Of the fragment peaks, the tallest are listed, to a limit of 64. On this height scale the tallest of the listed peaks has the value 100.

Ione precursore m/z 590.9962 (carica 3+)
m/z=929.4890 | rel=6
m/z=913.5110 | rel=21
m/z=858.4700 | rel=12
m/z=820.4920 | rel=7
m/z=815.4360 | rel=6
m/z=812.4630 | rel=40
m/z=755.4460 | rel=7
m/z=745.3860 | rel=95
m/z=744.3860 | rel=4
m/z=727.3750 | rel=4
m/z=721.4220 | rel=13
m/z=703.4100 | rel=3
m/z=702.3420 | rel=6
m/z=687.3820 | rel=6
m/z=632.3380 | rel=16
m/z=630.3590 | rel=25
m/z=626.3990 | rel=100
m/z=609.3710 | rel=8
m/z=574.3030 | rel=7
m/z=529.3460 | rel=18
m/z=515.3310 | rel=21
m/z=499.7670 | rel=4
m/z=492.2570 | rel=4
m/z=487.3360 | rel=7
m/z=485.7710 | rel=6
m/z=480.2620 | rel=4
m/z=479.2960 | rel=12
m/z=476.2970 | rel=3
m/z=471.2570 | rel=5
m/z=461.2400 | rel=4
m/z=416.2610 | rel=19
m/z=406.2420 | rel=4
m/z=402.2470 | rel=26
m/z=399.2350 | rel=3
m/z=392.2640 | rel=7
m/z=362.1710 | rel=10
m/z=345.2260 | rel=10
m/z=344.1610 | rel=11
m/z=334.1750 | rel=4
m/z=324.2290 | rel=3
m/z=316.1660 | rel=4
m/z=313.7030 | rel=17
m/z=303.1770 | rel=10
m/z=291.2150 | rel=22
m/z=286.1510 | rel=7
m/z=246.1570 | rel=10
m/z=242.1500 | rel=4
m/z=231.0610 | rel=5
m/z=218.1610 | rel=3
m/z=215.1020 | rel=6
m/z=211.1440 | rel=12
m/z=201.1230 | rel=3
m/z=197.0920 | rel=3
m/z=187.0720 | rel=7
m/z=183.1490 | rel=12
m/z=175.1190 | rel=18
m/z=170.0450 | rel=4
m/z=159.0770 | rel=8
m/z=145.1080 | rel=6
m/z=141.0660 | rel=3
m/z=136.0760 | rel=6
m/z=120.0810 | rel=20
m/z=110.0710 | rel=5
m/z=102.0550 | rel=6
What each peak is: immonium E at 102.06, internal TG-H2O at 141.07, tag ion at 145.11, internal TG at 159.08, y1 at 175.12, internal PL-CO at 183.15, internal GE at 187.07, internal PL at 211.14, a1 at 218.16, internal DD at 231.06, internal IQ at 242.15, b1 at 246.16, y2-NH3 at 286.15, y2 at 303.18, y5++ at 313.70, internal PLI at 324.23, b2 at 345.23, y3-NH3 at 399.24, b3 at 402.25, y3 at 416.26, a4 at 487.34, b4 at 515.33, y4 at 529.35, y5-NH3 at 609.37, y5 at 626.40, b5 at 630.36, b6-H2O at 727.38, b6 at 745.39, y6 at 755.45, y7 at 812.46, b7 at 858.47, y8 at 913.51
Proposed sequence: (itraq4)-TVGIDDLTGEPLIQR, confident
Mods: an iTRAQ 4-plex tag on the N-terminus | Precursor error: +1.3 ppm | Matched intensity: 71% | Backbone bonds with an ion: 14 of 14 | Organism: Mus musculus | Observed mass: 1769.967 Da | Order not shown by the fragments: none

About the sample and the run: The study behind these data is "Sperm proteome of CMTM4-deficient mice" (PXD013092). The sample was taken from Mus musculus. Proteins were subjected to digestion with trypsin. Source instrument: Q Exactive.